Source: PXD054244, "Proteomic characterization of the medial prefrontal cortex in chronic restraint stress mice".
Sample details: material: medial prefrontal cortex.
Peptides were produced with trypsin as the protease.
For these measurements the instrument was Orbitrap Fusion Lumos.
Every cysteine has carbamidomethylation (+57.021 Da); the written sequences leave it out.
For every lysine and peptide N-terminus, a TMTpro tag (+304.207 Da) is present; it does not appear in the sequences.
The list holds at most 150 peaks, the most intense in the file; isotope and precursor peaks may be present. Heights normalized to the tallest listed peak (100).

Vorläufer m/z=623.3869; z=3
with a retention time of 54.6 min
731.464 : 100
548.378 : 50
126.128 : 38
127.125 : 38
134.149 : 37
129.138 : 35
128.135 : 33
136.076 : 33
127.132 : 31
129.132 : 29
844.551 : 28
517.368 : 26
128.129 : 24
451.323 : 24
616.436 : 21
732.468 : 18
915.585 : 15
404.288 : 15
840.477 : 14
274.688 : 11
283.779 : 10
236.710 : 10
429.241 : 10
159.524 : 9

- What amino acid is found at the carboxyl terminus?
  Lysine, written K.

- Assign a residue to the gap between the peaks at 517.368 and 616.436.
  The gap equals 99.068 and corresponds to valine (V), which has a residue mass of 99.068.

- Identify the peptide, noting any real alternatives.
  VLVDLAIYEPK (0.99)

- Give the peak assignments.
  126.128 tag reporter
127.125 tag reporter
127.132 tag reporter
128.129 tag reporter
128.135 tag reporter
129.132 tag reporter
129.138 tag reporter
134.149 tag reporter
136.076 imm. Y
274.688 y2^2
404.288 b1
451.323 y1
517.368 b2
548.378 y2
616.436 b3
731.464 b4
732.468 b4 M+1
840.477 y4
844.551 b5
915.585 b6

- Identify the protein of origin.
  Large ribosomal subunit protein bL20m (Mrpl20, Q9CQL4), residues 101 to 111.

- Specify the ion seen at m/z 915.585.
  The ion at m/z 915.585 is b6, corresponding to the first 6 residues (VLVDLA), charge 1+.

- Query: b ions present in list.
  b1, b2, b3, b4, b5 and b6.